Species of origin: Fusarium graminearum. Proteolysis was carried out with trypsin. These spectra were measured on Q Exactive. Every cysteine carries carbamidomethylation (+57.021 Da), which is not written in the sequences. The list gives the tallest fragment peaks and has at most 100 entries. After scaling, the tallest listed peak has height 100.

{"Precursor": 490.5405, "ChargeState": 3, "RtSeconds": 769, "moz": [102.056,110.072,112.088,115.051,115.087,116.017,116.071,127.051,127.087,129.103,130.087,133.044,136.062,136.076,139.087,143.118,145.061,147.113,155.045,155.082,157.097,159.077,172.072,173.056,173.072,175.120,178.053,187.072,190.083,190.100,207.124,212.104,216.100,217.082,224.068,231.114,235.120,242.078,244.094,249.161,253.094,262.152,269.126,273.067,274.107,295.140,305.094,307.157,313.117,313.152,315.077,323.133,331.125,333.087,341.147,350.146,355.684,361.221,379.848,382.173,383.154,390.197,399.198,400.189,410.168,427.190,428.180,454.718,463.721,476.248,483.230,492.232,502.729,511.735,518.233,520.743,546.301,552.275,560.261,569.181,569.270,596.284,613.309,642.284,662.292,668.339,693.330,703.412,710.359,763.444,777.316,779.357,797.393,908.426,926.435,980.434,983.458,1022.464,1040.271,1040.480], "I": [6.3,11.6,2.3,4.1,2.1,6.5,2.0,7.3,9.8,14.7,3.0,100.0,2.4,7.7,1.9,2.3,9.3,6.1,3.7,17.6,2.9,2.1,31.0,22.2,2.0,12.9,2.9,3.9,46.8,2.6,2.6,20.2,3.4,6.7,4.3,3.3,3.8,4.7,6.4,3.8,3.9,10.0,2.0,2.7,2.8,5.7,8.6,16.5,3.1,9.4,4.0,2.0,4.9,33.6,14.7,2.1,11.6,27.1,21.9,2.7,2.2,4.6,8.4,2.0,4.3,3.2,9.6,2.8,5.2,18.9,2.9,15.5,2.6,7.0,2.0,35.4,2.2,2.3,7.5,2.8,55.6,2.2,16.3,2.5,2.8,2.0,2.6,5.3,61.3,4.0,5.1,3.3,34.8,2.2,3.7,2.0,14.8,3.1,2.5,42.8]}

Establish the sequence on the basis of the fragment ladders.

The precursor at m/z 490.5405 with charge 3+ has a neutral mass of 1468.600 Da.

y series from the C-terminal end, starting value H2O + H+ (19.018):
y1 175.120: +156.102 = R
y2 262.152: +87.032 = S
y3 361.221: +99.069 = V
y4 476.248: +115.027 = D
y5 613.309: +137.061 = H
y6 710.359: +97.050 = P
y7 797.393: +87.034 = S
y8 926.435: +129.042 = E
y9 983.458: +57.023 = G
y10 1040.480: +57.022 = G
Gap between the last y ion and the whole peptide (MH+): 429.13 = a gap (residues unknown)

b series, read from the N-terminus, beginning at a proton (1.007):
b2 173.056: +172.049 = a gap, perhaps D + G
b3 333.087: +160.031 = C(+57.02)

Given the precursor mass, the b ion at 333.087 and the y ion at 1040.480 break bonds that are 97.05 apart: P

Reading, N- to C-terminus: [172.049]CPGGESPHDVSR (unresolved stretches are given as masses).

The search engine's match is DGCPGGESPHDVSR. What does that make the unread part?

DG weighs 172.048, for the gap of 172.049.
Its calculated mass is 1468.600 Da, and the precursor gives 1468.600.

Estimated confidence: 0.99
What each peak is:
  175.12 y1+ +R
  262.15 y2+ +S
  361.22 y3+ +V
  476.25 y4+ +D
  613.31 y5+ +H
  307.16 y5++
  710.36 y6+ +P
  355.68 y6++
  797.39 y7+ +S
  399.20 y7++
  926.44 y8+ +E
  463.72 y8++
  983.46 y9+ +G
  492.23 y9++
  1040.48 y10+ +G
  520.74 y10++
  569.27 y11++ +P
  379.85 y11+++
  173.06 b2+ +DG
  333.09 b3+ +C
  596.28 y5-NH3+
  693.33 y6-NH3+
  390.20 y7-H2O++
  908.43 y8-H2O+
  454.72 y8-H2O++
  483.23 y9-H2O++
  1022.46 y10-H2O+
  511.74 y10-H2O++
  560.26 y11-H2O++
  155.05 b2-H2O+
  315.08 b3-H2O+
  145.06 a2+
  305.09 a3+
  115.05 internal GG
  127.09 internal PG-CO
  155.08 internal PG
  159.08 internal GE-CO
  187.07 internal GE
  207.12 internal PH-CO
  212.10 internal PGG
  217.08 internal ES
  235.12 internal PH
  244.09 internal GGE
  253.09 internal HD
  274.11 internal GES
  331.13 internal GGES
  341.15 internal PGGE
  350.15 internal PHD
  428.18 internal PGGES
  102.06 imm. E
  110.07 imm. H
  112.09 imm. R-NH3
  133.04 imm. C(cam)